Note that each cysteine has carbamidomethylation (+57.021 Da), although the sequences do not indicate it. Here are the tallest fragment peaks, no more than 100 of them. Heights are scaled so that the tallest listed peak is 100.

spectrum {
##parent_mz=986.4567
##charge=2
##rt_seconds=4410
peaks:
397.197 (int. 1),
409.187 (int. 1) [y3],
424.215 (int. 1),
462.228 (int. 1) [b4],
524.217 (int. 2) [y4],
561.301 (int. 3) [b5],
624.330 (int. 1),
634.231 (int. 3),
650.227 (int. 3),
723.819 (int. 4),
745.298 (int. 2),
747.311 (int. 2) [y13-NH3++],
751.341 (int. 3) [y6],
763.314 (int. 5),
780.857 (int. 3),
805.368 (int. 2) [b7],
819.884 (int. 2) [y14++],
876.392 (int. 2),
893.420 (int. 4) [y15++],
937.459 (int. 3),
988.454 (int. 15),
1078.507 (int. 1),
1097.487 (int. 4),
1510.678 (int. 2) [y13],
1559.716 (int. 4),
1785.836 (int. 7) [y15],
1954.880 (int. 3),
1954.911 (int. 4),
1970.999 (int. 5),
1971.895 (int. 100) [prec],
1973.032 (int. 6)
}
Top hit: ADFKVDEDTTVQVDMMK
Confidence: 0.90
Could also be: none
Modifications: none; Chemical formula: C83H134N20O31S2; Calculated mass: 1970.8965 Da; Error: +1.2 ppm; Cleavages seen: 8 of 16; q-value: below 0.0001; Measured neutral mass: 1970.899 Da

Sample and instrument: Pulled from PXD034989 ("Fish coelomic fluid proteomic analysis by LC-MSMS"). Protein cleavage by trypsin. Which instrument? timsTOF Pro.